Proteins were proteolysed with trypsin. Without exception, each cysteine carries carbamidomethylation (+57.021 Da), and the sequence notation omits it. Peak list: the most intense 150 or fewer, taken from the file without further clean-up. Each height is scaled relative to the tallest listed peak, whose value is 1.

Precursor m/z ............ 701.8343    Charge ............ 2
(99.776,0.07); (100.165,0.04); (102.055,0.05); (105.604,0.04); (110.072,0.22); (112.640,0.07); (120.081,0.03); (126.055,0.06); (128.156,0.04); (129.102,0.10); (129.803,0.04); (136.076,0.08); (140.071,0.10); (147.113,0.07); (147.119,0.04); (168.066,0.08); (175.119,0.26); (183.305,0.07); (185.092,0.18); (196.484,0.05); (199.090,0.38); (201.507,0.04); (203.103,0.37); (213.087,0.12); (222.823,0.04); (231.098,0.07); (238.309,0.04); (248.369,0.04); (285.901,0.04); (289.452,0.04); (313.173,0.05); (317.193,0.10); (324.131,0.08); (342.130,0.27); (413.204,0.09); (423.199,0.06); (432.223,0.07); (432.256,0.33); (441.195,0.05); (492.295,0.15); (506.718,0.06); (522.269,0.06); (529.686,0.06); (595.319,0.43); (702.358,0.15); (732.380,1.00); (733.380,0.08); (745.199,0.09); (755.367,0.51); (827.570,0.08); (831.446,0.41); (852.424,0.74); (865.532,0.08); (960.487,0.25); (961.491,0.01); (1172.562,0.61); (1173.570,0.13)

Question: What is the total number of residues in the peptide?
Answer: Its length is 12 residues.

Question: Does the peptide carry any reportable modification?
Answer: No modification to report.

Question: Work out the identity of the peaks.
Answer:
y1 +R 175.119
y4 +GSL 432.256
y5 +Y 595.319
y6 +H 732.380
y7 +V 831.446
y8 +E 960.487
y10 +PD 1172.562
b2 +TE 231.098
b2-H2O 213.087
a2 203.103
int(EPD) 342.130
int(PDEV) 441.195
Imm-E 102.055
Imm-H 110.072
Imm-Y 136.076
y6+i 733.380
y8+i 961.491
y10+i 1173.570

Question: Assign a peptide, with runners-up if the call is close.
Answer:
- TEPDEVHYGSLR 99%

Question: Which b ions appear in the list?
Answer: b2.

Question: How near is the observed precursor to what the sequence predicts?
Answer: With a calculated m/z of 701.8335, the error comes to +1.1 ppm.